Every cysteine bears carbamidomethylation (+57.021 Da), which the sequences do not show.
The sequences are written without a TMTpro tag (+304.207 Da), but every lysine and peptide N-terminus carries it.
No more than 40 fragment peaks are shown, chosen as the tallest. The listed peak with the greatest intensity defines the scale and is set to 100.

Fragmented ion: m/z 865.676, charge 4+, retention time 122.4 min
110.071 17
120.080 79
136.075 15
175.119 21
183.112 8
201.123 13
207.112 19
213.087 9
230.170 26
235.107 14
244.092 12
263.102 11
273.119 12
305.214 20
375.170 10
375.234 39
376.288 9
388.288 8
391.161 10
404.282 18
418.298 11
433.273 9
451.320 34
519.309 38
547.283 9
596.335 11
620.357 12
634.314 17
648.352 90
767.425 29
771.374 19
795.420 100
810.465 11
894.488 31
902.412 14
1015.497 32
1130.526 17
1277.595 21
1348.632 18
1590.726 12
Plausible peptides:
1) VDEFVTGNLSFDQINQAFDLMHSGDSIR: firm
Modified residues: only the fixed ones
Molecular formula: C145[13C]7H232N38[15N]2O50S
Explained intensity: 84%
Bond coverage: 16 of 27
Source protein: Alcohol dehydrogenase class-3 (Adh5, P28474)
Fragment annotation: H immonium = 110.071; F immonium = 120.080; y(1) = 175.119; internal VT-H2O = 183.112; internal VT = 201.123; internal SF-CO = 207.112; internal SF = 235.107; internal DQ = 244.092; internal FD = 263.102; internal TGN = 273.119; intact tag = 305.214; y(3) = 375.234; a(1) = 376.288; internal FDQ = 391.161; b(1) = 404.282; b(2) = 519.309; y(5) = 547.283; a(3) = 620.357; y(6) = 634.314; b(3) = 648.352; a(4) = 767.425; y(7) = 771.374; b(4) = 795.420; b(5) = 894.488; y(8) = 902.412; y(9) = 1015.497; y(10) = 1130.526; y(11) = 1277.595; y(12) = 1348.632; y(14) = 1590.726

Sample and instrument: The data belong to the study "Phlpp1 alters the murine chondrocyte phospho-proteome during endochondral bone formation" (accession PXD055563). The material is from Mus musculus. Conditions of this sample: material: chondrocytes; extract: total protein (unenriched); fraction: 06. Protease used: trypsin. What were the spectra measured on? Orbitrap Fusion Lumos.